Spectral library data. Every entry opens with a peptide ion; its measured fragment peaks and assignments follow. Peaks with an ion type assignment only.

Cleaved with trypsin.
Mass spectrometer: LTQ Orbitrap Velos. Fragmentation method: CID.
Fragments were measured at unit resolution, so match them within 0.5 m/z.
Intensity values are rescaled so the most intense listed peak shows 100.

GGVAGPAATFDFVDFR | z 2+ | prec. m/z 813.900
314.2 = 10 (a5)
322.1 = 29 (y2)
342.2 = 9 (b5)
437.2 = 15 (y3)
510.3 = 11 (b7)
536.3 = 13 (y4)
553.2 = 7 (a8)
563.3 = 17 (b8-H2O)
581.3 = 23 (b8)
643.2 = 67 (y11^2)
663.0 = 20 (y12-H2O^2)
664.3 = 11 (b9-H2O)
671.8 = 51 (y12^2)
682.3 = 12 (b9)
683.3 = 20 (y5)
698.5 = 26 (y13-H2O^2)
707.3 = 45 (y13^2)
798.4 = 29 (y6)
799.5 = 7 (y6 M+1)
804.8 = 15 (precursor-H2O^2)
944.5 = 11 (b11)
945.5 = 50 (y7)
946.5 = 14 (y7 M+1)
1046.5 = 100 (y8)
1047.5 = 39 (y8 M+1)
1117.5 = 51 (y9)
1118.6 = 16 (y9 M+1)
1188.6 = 7 (y10)
1190.7 = 10 (b13)
1191.6 = 8 (b13 M+1)
1285.6 = 80 (y11)
1286.6 = 29 (y11 M+1)
1305.5 = 23 (b14)
1306.6 = 8 (b14 M+1)
1342.6 = 47 (y12)
1343.7 = 20 (y12 M+1)
Confidence: 99%

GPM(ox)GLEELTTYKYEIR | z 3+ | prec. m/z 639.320
288.1 = 7 (y2)
472.2 = 4 (b5)
486.9 = 2 (y7^2)
537.4 = 6 (y8^2)
580.4 = 6 (y4)
588.2 = 13 (y14^3)
593.9 = 9 (y9^2)
601.3 = 2 (b6)
620.5 = 19 (y15^3)
658.5 = 9 (y10^2)
708.5 = 3 (y5)
723.0 = 35 (y11^2)
730.5 = 2 (b7)
779.6 = 14 (y12^2)
808.1 = 100 (y13^2)
815.2 = 5 (b14^2)
881.7 = 32 (y14^2)
Confidence: 99%

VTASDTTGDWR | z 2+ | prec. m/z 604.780
201.1 = 7 (b2)
254.1 = 10 (b3-H2O)
361.2 = 41 (y2)
362.2 = 7 (y2 M+1)
456.2 = 6 (b5-H2O)
474.2 = 13 (b5)
476.3 = 8 (y3)
495.9 = 18 (y9-H2O^2)
504.8 = 21 (y9^2)
533.3 = 29 (y4)
534.3 = 4 (y4 M+1)
547.3 = 29 (a6)
555.4 = 21 (y10^2)
557.3 = 7 (b6-H2O)
575.3 = 7 (b6)
595.9 = 100 (precursor-H2O^2)
634.3 = 25 (y5)
635.3 = 6 (y5 M+1)
658.4 = 8 (b7-H2O)
676.4 = 7 (b7)
735.4 = 35 (y6)
736.4 = 7 (y6 M+1)
830.4 = 10 (b9-H2O)
848.4 = 28 (b9)
849.4 = 7 (b9 M+1)
850.4 = 25 (y7)
851.4 = 8 (y7 M+1)
937.5 = 42 (y8)
938.5 = 12 (y8 M+1)
990.5 = 6 (y9-H2O)
1008.5 = 72 (y9)
1009.5 = 28 (y9 M+1)
1109.5 = 7 (y10)
Confidence: 99%